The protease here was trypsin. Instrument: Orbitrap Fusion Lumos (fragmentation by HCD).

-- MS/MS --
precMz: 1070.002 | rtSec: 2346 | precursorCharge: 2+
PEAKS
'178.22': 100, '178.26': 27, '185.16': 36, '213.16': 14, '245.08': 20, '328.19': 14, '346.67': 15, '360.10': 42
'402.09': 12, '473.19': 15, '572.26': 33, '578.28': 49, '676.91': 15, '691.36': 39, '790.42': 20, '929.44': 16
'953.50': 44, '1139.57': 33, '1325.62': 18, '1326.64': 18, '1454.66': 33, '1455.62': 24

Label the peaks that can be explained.
578.28	y5
691.36	y6
790.42	y7
953.50	y8
1139.57	y10
1325.62	y12
1454.66	y13
213.16	b2
328.19	b3
572.26	b5
185.16	a2
360.10	internal DED
473.19	internal DEDI

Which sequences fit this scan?
LVDEDIEDAAN[Deamidated]YVLSQSEK
Conf.: 98%

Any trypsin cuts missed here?
Missed cleavages: none.